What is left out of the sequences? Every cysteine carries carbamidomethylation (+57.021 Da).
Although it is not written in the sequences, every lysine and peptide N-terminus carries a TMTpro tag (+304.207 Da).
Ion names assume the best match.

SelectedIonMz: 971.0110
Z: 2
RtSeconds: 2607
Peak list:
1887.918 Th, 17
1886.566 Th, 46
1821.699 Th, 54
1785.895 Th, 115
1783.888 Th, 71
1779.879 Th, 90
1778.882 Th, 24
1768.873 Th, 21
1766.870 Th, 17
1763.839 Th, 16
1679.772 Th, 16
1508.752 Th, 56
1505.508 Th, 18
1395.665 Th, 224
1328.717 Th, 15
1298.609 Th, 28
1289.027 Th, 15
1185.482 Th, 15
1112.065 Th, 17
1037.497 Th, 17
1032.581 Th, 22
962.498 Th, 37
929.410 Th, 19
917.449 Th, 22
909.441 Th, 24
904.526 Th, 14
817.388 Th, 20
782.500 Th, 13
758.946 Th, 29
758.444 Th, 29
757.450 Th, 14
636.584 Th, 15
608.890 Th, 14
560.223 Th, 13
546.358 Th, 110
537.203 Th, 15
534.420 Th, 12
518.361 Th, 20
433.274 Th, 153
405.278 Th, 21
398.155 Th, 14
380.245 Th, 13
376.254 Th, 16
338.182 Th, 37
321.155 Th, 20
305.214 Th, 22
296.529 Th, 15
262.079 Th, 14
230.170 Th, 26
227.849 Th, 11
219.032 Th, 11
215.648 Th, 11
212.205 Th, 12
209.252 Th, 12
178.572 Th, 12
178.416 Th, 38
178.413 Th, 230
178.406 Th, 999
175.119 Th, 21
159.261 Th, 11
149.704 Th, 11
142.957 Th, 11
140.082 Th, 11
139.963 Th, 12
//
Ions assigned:
* 175.119 = y1
* 305.214 = cleaved tag
* 321.155 = y2-17
* 338.182 = y2
* 405.278 = a1
* 433.274 = b1
* 518.361 = a2
* 546.358 = b2
* 757.450 = b4
* 904.526 = b5
* 909.441 = y7
* 962.498 = precursor-17(2+)
* 1032.581 = b6
* 1037.497 = y8
* 1298.609 = y10
* 1328.717 = b9-18
* 1395.665 = y11
* 1508.752 = y12
ID: QLPNFQQSVQEYR - 0.99
Mods: only the fixed ones
Theoretical neutral mass: 1940.0077 Da
Share of listed intensity explained: 28%
Cleavages seen: 8 of 12
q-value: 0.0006
Species: Homo sapiens
Observed mass: 1940.007 Da
Cleavage: one end was not made by the enzyme
Order not fixed by the main ion series: Q7-E11

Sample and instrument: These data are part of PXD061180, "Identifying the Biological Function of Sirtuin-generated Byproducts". Source organism: Homo sapiens. Conditions of this sample: strain: HCT116; material: cell lysate; extract: soluble fraction after 48-58 °C heat gradient; multiplexed treatments: water control, O-acetyl-ADP-ribose, ADP-ribose, nicotinamide, NAD, AMP (1 mM each). Proteolysis was carried out with trypsin. Fragmentation: HCD; instrument: Orbitrap Fusion Lumos.